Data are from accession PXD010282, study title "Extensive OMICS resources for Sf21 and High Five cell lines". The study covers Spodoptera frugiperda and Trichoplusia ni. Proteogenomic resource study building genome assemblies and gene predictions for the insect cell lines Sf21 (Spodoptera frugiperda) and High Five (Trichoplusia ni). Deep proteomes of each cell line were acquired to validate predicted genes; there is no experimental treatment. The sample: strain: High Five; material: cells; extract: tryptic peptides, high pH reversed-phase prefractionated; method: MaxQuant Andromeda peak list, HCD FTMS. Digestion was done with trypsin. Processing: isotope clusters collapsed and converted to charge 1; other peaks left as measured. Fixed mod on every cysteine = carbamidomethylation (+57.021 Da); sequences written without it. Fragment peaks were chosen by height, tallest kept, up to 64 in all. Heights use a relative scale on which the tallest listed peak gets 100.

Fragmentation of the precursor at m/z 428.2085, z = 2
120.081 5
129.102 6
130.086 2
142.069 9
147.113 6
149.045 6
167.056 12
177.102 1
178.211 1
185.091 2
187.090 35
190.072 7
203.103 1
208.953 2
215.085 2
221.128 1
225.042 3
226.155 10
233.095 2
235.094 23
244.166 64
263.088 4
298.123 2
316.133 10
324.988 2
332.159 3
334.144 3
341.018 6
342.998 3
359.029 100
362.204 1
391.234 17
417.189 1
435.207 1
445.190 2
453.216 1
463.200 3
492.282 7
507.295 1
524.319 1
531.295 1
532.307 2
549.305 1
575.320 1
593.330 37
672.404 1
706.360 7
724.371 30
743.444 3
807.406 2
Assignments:
mz,ion
147.113,y(1) +K
244.166,y(2) +P
391.234,y(3) +F
492.282,y(4) +T
593.330,y(5) +T
724.371,y(6) +M
263.088,b(2) +MM
129.102,y(1)-H2O
130.086,y(1)-NH3
226.155,y(2)-H2O
575.320,y(5)-H2O
706.360,y(6)-H2O
235.094,a(2)
185.091,int. TT-H2O
203.103,int. TT
215.085,int. MT-H2O
233.095,int. MT
316.133,int. MTT-H2O
334.144,int. MTT
120.081,imm(F)
Proposed peptides:
1. MMTTFPK [high, 99%]
Calculated monoisotopic mass: 854.4030 Da
Share of listed intensity explained: 52%
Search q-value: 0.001
Measured neutral mass: 854.402 Da
Order not shown by the fragments: none